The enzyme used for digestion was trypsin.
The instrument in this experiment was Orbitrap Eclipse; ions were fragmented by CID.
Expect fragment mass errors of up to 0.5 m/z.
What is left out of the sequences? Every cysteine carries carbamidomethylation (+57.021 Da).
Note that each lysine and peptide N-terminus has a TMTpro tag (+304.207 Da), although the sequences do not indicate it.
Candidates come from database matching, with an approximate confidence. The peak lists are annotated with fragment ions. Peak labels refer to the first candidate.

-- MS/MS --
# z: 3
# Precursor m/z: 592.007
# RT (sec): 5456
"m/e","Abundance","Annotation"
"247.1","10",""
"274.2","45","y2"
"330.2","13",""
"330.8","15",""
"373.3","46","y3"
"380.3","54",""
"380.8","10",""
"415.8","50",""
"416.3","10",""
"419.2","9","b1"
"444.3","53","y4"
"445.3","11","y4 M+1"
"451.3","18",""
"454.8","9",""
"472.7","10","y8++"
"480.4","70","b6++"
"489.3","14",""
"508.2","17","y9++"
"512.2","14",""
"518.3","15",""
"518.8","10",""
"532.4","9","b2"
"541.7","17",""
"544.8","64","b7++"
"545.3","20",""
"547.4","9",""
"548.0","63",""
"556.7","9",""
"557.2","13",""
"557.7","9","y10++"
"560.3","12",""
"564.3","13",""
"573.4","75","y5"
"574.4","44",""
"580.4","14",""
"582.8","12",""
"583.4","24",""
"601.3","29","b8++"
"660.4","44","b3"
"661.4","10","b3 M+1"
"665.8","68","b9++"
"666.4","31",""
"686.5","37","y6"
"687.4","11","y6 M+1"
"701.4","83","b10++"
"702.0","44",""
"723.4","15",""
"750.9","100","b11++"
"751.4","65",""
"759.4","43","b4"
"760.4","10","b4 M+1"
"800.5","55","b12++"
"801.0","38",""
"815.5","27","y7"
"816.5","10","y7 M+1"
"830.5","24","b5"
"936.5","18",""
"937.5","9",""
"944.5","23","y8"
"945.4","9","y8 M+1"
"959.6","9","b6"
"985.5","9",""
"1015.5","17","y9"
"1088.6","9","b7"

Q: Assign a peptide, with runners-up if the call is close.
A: NLQVAEELEAVVR
How sure: 99%

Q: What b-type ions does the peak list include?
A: b1, b2, b3, b4, b5, b6, b7, b8, b9, b10, b11 and b12.

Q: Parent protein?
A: Pseudouridine-5'-phosphate glycosidase (psuG, A0A291Q5A5), residues 35 to 47.

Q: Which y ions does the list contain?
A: y2, y3, y4, y5, y6, y7, y8, y9 and y10.